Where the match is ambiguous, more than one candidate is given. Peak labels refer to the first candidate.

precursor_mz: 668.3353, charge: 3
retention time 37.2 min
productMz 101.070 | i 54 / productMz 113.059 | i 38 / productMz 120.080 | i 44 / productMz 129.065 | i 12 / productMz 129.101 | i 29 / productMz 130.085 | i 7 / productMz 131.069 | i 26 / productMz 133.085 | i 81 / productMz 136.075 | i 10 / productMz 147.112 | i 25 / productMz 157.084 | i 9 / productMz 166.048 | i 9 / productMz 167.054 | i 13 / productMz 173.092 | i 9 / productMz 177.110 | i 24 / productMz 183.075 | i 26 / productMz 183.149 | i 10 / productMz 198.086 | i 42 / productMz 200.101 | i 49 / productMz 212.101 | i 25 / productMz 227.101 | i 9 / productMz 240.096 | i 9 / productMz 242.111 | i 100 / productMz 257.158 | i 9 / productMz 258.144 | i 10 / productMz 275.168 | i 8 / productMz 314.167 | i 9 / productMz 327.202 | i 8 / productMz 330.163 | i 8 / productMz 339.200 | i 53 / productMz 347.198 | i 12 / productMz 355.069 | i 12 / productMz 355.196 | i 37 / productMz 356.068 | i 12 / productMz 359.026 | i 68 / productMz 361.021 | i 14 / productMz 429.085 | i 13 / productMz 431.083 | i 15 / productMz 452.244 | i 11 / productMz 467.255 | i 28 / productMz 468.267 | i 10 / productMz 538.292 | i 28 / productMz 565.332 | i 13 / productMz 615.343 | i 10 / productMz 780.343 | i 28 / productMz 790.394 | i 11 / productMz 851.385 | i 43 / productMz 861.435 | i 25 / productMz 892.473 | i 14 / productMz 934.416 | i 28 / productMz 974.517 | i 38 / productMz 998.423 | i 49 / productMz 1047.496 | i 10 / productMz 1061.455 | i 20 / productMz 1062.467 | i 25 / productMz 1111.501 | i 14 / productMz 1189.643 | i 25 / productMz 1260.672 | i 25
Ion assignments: 147.112 y1, 275.168 y2, 780.343 y6, 851.385 y7, 998.423 y8, 1111.501 y9, 242.111 b2, 355.196 b3, 452.244 b4, 565.332 b5, 892.473 b8, 129.101 y1-H2O, 130.085 y1-NH3, 257.158 y2-H2O, 258.144 y2-NH3, 934.416 y8-CH4SO, 1047.496 y9-CH4SO, 327.202 a3, 339.200 internal-PLQ, 467.255 internal-PLQQ, 538.292 internal-PLQQA, 101.070 imm Q, 120.080 imm F
Best match: [Delta:H(2)C(2)]-TNIPLQQAIM[Oxidation]ADENFQK - probable
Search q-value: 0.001
Taxon: Vibrio cholerae
Residues whose order the peaks leave open: T1-N2, Q6-A8, D12-F15

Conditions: Sample from Vibrio cholerae O1 biovar El Tor str. N16961. Anti-FLAG co-immunoprecipitation from mid-log LB cultures; SP3 cleanup, reduction, alkylation, trypsin digestion; nanoLC on Acclaim PepMap C18 (50 cm) coupled to Q Exactive Plus; Proteome Discoverer SequestHT search. Sample details: material: cell lysate immunoprecipitate; genotype: wild type with empty vector control; treatment: anti-FLAG pull-down; medium: LB; time: mid-log phase. Protease used: trypsin. Acquisition: HCD on Q Exactive Plus.